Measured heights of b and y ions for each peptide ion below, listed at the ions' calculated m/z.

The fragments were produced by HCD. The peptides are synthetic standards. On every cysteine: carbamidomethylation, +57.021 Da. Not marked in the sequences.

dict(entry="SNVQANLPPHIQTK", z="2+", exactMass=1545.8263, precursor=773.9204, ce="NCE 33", ions=[(147.113, 4, "y1"), (202.082, 57, "b2"), (248.160, 6, "y2"), (301.151, 22, "b3"), (376.219, 7, "y3"), (410.737, 2, "y7 2+"), (429.209, 6, "b4"), (489.303, 6, "y4"), (500.246, 7, "b5"), (614.289, 4, "b6"), (626.362, 14, "y5"), (673.383, 2, "y12 2+"), (723.415, 12, "y6"), (727.373, 9, "b7"), (820.468, 100, "y7"), (933.552, 9, "y8"), (1047.595, 13, "y9"), (1058.538, 2, "b10"), (1118.632, 19, "y10"), (1171.622, 2, "b11"), (1246.690, 5, "y11")])

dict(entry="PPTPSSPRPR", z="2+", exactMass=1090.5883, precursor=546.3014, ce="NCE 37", ions=[(175.119, 19, "y1"), (195.113, 22, "b2"), (272.172, 18, "y2"), (296.160, 35, "b3"), (398.725, 85, "y7 2+"), (449.249, 33, "y8 2+"), (497.775, 100, "y9 2+"), (567.277, 5, "b6"), (699.390, 6, "y6"), (796.442, 79, "y7"), (897.490, 21, "y8"), (994.543, 32, "y9")])

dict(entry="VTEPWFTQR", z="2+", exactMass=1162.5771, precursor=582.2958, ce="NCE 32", ions=[(175.119, 4, "y1"), (201.123, 9, "b2"), (303.178, 3, "y2"), (369.190, 2, "y5 2+"), (404.225, 14, "y3"), (417.716, 43, "y6 2+"), (551.294, 29, "y4"), (737.373, 24, "y5"), (834.426, 100, "y6"), (963.468, 21, "y7"), (1064.516, 11, "y8")])

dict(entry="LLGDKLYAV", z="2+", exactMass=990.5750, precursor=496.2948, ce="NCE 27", ions=[(118.086, 14, "y1"), (189.123, 12, "y2"), (227.175, 31, "b2"), (284.197, 2, "b3"), (352.187, 1, "y3"), (437.755, 2, "b8 2+"), (439.753, 3, "y8 2+"), (527.319, 3, "b5"), (593.366, 2, "y5"), (640.403, 3, "b6"), (708.393, 3, "y6"), (765.414, 100, "y7"), (803.466, 13, "b7"), (874.503, 21, "b8"), (878.498, 22, "y8")])

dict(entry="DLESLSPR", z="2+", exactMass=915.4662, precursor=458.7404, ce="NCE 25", ions=[(175.119, 2, "y1"), (229.118, 50, "b2"), (272.172, 15, "y2"), (344.685, 2, "y6 2+"), (358.161, 12, "b3"), (359.204, 31, "y3"), (445.193, 4, "b4"), (472.288, 19, "y4"), (559.320, 78, "y5"), (688.362, 100, "y6")])

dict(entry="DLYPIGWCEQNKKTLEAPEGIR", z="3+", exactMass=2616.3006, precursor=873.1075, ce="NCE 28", ions=[(175.119, 11, "y1"), (229.118, 36, "b2"), (345.224, 7, "y3"), (392.182, 14, "b3"), (489.234, 7, "b4"), (571.320, 11, "y5"), (642.357, 11, "y6"), (771.400, 11, "y7"), (806.936, 11, "y14 2+"), (867.419, 25, "b14 2+"), (884.484, 7, "y8"), (886.952, 18, "y15 2+"), (979.991, 14, "y16 2+"), (985.531, 11, "y9"), (1008.502, 54, "y17 2+"), (1065.044, 11, "y18 2+"), (1113.570, 100, "y19 2+"), (1195.102, 7, "y20 2+")])

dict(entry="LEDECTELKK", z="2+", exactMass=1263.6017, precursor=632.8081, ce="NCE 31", ions=[(147.113, 13, "y1"), (243.134, 39, "b2"), (275.208, 11, "y2"), (358.161, 13, "b3"), (388.292, 11, "y3"), (454.231, 3, "y7 2+"), (487.203, 4, "b4"), (511.745, 24, "y8 2+"), (517.334, 5, "y4"), (576.266, 24, "y9 2+"), (618.382, 11, "y5"), (748.282, 5, "b6"), (778.413, 21, "y6"), (877.324, 4, "b7"), (907.455, 20, "y7"), (1022.482, 100, "y8"), (1151.525, 23, "y9")])